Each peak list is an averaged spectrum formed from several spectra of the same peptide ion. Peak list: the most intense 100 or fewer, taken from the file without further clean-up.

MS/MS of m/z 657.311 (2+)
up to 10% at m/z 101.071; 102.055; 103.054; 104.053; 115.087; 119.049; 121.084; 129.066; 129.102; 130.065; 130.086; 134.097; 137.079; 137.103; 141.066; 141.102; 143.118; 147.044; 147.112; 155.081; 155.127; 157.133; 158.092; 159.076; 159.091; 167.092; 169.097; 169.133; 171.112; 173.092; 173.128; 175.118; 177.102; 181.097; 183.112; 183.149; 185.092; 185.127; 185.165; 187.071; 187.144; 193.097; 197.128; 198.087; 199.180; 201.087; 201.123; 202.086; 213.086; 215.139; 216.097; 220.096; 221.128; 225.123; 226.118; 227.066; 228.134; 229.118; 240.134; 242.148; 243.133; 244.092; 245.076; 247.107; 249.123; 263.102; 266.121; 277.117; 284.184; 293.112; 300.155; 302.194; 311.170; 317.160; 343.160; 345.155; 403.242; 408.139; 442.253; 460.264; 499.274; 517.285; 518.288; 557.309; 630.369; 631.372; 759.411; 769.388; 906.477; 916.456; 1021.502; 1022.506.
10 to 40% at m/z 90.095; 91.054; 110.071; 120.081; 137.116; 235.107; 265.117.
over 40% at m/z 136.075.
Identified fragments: 102.055 immonium E, 120.081 immonium F, 121.084 immonium F isotope, 136.075 immonium Y, 137.079 immonium Y isotope, 137.116 y1-H2O+, 141.066 int GT-H2O, 143.118 int LG-CO, 155.127 y1+, 159.076 int GT, 171.112 int LG, 198.087 int GGT-H2O, 215.139 int EL-CO, 216.097 int GGT, 221.128 int TF-CO, 225.123 int EL-H2O, 227.066 int ED-H2O, 228.134 int LGG, 235.107 int DF-CO, 243.133 int EL, 245.076 int ED, 249.123 int TF, 263.102 int DF, 265.117 a2+, 266.121 a2+ isotope, 277.117 int FE, 284.184 y2-H2O+, 293.112 b2+, 300.155 int ELG, 302.194 y2+, 403.242 y3+, 408.139 b3+, 442.253 y4-H2O+, 460.264 y4+, 499.274 y5-H2O+, 517.285 y5+, 518.288 y5+ isotope, 630.369 y6+, 631.372 y6+ isotope, 759.411 y7+, 906.477 y8+, 1021.502 y9+, 1022.506 y9+ isotope
Putative IDs:
1) YEDFELGGTFK(+8.01) | 99%
Chemical formula: C55[13C]6H84N10[15N]2O20
Protein match: Protease 7 (ompT, P09169)
Position in protein: 209-219

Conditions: The sample was prepared from Escherichia coli. Precursor fragmentation: HCD.